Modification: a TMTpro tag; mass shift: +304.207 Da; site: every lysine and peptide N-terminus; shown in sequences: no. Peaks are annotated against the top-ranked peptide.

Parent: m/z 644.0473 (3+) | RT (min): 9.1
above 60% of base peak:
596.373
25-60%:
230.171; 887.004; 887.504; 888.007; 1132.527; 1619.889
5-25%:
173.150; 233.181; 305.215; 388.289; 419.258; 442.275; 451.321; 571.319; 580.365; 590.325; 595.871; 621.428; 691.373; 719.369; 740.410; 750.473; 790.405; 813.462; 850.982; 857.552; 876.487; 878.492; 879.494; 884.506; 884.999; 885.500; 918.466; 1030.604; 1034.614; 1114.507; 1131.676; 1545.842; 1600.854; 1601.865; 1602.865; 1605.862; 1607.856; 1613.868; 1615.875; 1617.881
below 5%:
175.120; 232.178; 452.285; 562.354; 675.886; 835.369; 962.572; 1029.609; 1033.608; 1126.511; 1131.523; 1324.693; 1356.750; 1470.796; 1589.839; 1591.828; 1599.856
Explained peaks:
ion	m/z
y1 +K	451.32
y2 +E	580.37
b1 +N	419.26
b3 +GN	590.33
b4 +E	719.37
b5 +A	790.41
b6 +Q	918.47
b7²⁺ +K	675.89
b8²⁺ +E	740.41
y2-H2O	562.35
a4	691.37
tag ion	305.22
Top hit: NGNEAQKEK - 0.90
Modified residues: only the fixed ones
Theoretical neutral mass: 1929.1101 Da
Mass error: +5.1 ppm
Share of listed intensity explained: 15%
Bond coverage: 7 of 8
Species: Mus musculus

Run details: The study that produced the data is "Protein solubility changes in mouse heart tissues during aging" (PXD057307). The sample was prepared from Mus musculus. Sample details: material: heart tissue; fraction: 31. Digestion: trypsin. Precursors were fragmented using HCD; instrument: Q Exactive HF.